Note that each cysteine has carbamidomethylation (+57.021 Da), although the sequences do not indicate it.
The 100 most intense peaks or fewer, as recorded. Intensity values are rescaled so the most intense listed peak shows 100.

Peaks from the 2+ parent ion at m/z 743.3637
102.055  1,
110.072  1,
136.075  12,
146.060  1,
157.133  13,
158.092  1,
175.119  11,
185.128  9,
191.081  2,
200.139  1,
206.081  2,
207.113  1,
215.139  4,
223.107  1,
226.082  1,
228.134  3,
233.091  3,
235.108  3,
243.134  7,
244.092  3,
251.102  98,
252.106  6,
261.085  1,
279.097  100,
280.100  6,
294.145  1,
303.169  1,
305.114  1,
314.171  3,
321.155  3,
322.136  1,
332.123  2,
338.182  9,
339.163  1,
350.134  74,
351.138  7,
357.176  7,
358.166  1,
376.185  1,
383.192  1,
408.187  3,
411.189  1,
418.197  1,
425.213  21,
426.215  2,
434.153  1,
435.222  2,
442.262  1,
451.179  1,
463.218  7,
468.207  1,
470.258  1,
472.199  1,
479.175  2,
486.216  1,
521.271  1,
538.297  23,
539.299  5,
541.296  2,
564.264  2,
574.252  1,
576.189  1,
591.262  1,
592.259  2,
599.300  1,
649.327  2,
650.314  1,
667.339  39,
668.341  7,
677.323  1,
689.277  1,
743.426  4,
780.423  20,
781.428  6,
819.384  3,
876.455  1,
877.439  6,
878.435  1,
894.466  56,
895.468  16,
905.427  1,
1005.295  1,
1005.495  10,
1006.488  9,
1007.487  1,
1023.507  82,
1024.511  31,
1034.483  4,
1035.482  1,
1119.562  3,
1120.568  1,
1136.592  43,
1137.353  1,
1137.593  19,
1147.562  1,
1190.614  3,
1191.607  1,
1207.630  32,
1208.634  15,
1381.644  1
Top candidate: DYALENLELSYR (near certain)
PTMs: none | Calculated monoisotopic mass: 1484.7147 Da | Cleavages seen: 10 of 11 | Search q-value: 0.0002 | Observed mass: 1484.713 Da | Order not shown by the fragments: D1-Y2
Ions assigned: {"102.055": "immonium E", "136.075": "immonium Y", "157.133": "internal-AL-28", "158.092": "y1-17", "175.119": "y1", "185.128": "internal-AL", "200.139": "internal-NL-28", "207.113": "internal-YA-28", "215.139": "internal-LE-28", "226.082": "internal-EN-18", "228.134": "internal-NL", "235.108": "internal-YA", "243.134": "internal-LE", "244.092": "internal-EN", "251.102": "a2", "252.106": "a2 isotope", "261.085": "b2-18", "279.097": "b2", "280.100": "b2 isotope", "314.171": "internal-ALE", "321.155": "y2-17", "322.136": "a3", "332.123": "b3-18", "338.182": "y2", "339.163": "internal-LEN-18", "350.134": "b3", "351.138": "b3 isotope", "357.176": "internal-LEN", "408.187": "y3-17", "425.213": "y3", "426.215": "y3 isotope", "435.222": "a4", "463.218": "b4", "470.258": "internal-LENL", "486.216": "internal-ENLE", "521.271": "y4-17", "538.297": "y4", "539.299": "y4 isotope", "564.264": "a5", "574.252": "b5-18", "592.259": "b5", "649.327": "y5-18", "650.314": "y5-17", "667.339": "y5", "668.341": "y5 isotope", "689.277": "b6-17", "780.423": "y6", "781.428": "y6 isotope", "819.384": "b7", "876.455": "y7-18", "877.439": "y7-17", "878.435": "y7-17 isotope", "894.466": "y7", "895.468": "y7 isotope", "1005.495": "y8-18", "1023.507": "y8", "1024.511": "y8 isotope", "1119.562": "y9-17", "1120.568": "y9-17 isotope", "1136.592": "y9", "1137.593": "y9 isotope", "1207.630": "y10", "1208.634": "y10 isotope"}

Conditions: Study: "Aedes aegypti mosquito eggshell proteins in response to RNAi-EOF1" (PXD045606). This one is from Aedes aegypti aegypti. Sample conditions: material: eggshell from mature ovarian follicles; extract: 6 M guanidine hydrochloride extraction, gel band; time: 4 days after blood meal. Peptides were produced with trypsin as the protease. For these measurements the instrument was Q Exactive Plus.